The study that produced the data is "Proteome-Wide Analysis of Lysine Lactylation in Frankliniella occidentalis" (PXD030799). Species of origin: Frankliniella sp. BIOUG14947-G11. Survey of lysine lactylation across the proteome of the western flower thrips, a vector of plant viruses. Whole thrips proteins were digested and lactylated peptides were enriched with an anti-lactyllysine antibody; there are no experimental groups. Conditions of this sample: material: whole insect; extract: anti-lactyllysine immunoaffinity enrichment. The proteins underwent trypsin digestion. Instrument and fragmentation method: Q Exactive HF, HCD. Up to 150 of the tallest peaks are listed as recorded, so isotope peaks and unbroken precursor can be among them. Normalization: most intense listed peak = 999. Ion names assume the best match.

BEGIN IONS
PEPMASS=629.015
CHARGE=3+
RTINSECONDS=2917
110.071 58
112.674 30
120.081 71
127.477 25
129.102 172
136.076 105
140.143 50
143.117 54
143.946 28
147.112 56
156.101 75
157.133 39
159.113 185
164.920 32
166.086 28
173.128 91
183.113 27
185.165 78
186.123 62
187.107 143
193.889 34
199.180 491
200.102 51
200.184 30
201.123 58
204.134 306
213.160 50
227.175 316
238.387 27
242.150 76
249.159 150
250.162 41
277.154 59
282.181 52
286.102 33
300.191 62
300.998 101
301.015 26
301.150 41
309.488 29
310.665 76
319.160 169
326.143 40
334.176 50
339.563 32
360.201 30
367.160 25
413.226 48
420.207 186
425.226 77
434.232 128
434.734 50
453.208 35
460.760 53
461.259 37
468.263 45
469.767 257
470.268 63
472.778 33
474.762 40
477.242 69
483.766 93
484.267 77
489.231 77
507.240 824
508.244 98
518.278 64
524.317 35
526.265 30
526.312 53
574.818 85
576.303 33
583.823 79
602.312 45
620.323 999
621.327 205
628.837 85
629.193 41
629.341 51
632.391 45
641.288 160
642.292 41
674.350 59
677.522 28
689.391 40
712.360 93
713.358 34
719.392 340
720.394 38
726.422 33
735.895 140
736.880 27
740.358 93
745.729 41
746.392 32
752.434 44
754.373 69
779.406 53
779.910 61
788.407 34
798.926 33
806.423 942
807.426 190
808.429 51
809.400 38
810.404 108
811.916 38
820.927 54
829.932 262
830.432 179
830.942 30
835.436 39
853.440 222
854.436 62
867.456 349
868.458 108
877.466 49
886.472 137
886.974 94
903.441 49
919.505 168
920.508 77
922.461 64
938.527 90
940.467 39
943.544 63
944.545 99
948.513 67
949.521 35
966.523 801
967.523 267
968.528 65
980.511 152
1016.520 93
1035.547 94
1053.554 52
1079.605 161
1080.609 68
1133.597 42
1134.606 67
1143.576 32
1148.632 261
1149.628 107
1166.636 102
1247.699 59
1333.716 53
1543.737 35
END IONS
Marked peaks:
ion	m/z
y1	147.112
y2	204.134
y3	319.160
y4	420.207
y5	507.240
y6	620.323
y6^2+	310.665
y7	719.392
y7^2+	360.201
y8	806.423
y9	919.505
y11	1133.597
y12	1333.716
y13^2+	735.895
y14^2+	779.406
y15^2+	829.932
y16^2+	886.472
b2	227.175
b6	752.434
b7	867.456
b7^2+	434.232
b8	966.523
b8^2+	483.766
b9	1079.605
b10	1166.636
b10^2+	583.823
y1-18	129.102
y2-18	186.123
y2-17	187.107
y3-18	301.150
y5-18	489.231
y6-18	602.312
y8-18	788.407
y15-18^2+	820.927
y16-18^2+	877.466
b7-18^2+	425.226
b8-18	948.513
b8-18^2+	474.762
b10-18	1148.632
b10-18^2+	574.818
b11-18	1247.699
a2	199.180
a8	938.527
int LS-28	173.128
int LS-18	183.113
int VL-28	185.165
int LS	201.123
int VL	213.160
int VLS-18	282.181
int VLS	300.191
int TSH	326.143
int HK(+72.02)D	453.208
immonium H	110.071
a2 iso1	200.184
b7^2+ iso1	434.734
b8^2+ iso1	484.267
y5 iso1	508.244
y6 iso1	621.327
y7 iso1	720.394
y14^2+ iso1	779.910
y8 iso1	807.426
y8 iso2	808.429
y15^2+ iso1	830.432
b7 iso1	868.458
y16^2+ iso1	886.974
y9 iso1	920.508
b8-18 iso1	949.521
b8 iso1	967.523
b8 iso2	968.528
b9 iso1	1080.609
b10-18 iso1	1149.628
Proposed peptides:
- ILTSHK(+72.02)DVLSVISTDGK 90%
Molecular formula: C82H141N21O29
Theoretical neutral mass: 1884.0204 Da
Explained intensity: 70%
Bonds covered: 16 of 16
Protein: ATP synthase subunit alpha (LOC113206634, A0A482JNV8)
Protein positions: 513-529
Peptide ends: one end was not made by the enzyme
Stretches of unproven order: none